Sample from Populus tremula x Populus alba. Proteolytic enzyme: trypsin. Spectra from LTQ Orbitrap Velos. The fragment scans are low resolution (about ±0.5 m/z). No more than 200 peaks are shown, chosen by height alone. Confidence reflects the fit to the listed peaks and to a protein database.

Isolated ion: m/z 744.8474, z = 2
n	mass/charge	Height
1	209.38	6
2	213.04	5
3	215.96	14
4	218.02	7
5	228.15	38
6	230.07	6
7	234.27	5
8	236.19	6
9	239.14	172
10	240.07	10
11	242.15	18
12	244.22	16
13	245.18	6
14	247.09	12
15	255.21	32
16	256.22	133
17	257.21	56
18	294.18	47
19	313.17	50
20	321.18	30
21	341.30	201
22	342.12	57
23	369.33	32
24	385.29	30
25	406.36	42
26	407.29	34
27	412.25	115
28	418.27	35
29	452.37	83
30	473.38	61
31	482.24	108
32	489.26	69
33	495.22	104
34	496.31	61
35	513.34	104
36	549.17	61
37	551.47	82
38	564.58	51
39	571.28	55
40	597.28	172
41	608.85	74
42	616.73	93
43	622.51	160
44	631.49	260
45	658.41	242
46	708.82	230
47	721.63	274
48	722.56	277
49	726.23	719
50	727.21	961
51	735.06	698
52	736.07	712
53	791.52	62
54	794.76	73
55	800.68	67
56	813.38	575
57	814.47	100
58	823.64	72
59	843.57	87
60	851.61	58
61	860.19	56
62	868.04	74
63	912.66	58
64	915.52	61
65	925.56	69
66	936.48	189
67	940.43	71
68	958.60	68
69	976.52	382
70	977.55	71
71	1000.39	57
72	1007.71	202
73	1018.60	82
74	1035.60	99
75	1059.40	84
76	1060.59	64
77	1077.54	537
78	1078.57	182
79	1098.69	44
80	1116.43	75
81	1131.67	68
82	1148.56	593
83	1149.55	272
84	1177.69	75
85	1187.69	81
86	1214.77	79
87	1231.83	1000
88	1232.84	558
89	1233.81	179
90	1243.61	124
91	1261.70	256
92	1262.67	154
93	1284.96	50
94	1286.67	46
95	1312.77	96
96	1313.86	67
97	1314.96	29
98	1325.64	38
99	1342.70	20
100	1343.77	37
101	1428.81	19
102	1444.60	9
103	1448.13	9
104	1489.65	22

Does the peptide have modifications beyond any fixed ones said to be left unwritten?
Yes, record oxidation on M12.

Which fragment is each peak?
- 294.18: y2
- 482.24: y4
- 597.28: y5
- 726.23: y6
- 813.38: y7
- 976.52: y8
- 1077.54: y9
- 1148.56: y10
- 1261.70: y11
- 631.49: y11²⁺
- 228.15: b2
- 341.30: b3
- 412.25: b4
- 513.34: b5
- 1342.70: b12
- 958.60: y8-H2O
- 1243.61: y11-H2O
- 622.51: y11-H2O²⁺
- 495.22: b5-H2O
- 658.41: b6-H2O
- 1177.69: b11-H2O
- 1325.64: b12-NH3
- 736.07: prec-H2O²⁺
- 814.47: y7 M+1
- 977.55: y8 M+1
- 1078.57: y9 M+1
- 1149.55: y10 M+1
- 1262.67: y11 M+1

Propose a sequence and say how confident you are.
  NLLATYSEDSTM[Oxidation]K, confident, 99%

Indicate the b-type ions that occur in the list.
b2, b3, b4, b5 and b12.